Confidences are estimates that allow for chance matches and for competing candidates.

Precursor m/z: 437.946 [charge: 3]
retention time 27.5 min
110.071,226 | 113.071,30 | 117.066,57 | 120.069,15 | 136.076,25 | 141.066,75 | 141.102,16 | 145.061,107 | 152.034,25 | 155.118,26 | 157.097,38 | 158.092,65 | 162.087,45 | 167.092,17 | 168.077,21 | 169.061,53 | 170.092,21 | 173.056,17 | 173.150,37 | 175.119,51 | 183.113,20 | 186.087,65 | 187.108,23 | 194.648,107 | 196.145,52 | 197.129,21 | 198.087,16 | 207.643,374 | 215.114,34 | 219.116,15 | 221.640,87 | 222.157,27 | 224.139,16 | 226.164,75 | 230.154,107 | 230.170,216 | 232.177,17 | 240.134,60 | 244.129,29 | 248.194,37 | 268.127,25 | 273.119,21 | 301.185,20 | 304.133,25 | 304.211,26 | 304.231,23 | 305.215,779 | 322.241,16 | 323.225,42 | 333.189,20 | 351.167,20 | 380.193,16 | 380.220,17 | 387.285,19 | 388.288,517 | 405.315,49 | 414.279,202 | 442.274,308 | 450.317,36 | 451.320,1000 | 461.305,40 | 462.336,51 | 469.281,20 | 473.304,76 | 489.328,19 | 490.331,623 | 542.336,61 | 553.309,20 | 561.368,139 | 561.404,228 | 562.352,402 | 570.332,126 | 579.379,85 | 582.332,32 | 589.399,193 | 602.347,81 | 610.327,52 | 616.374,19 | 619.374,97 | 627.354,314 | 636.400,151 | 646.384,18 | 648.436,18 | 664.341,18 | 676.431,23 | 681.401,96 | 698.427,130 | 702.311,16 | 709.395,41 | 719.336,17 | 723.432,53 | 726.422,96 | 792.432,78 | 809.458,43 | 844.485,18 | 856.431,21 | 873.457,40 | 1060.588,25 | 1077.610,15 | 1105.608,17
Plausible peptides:
1) K(tmtpro)GVSGQK(tmtpro) (0.55)
2) (tmtpro)-KGVSGQK(tmtpro) (0.10)
3) anything else (0.35)
Observed mass: 1310.816 Da
Interpreted peaks under the best match:
226.164  y1 2+
244.129  GVS internal
273.119  SGQ internal
305.215  whole tag
405.315  a1
451.320  y1
462.336  a2
473.304  b2-NH3
490.331  b2
561.368  y2-H2O
561.404  a3
562.352  y2-NH3
579.379  y2
589.399  b3
619.374  y3-NH3
636.400  y3
648.436  a4
676.431  b4
723.432  y4
844.485  b6-NH3

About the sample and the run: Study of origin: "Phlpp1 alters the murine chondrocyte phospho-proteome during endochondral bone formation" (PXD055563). The biological source of the sample is Mus musculus. The sample: material: chondrocytes; extract: total protein (unenriched); fraction: 08. The digestion used trypsin. Source instrument: Orbitrap Fusion Lumos.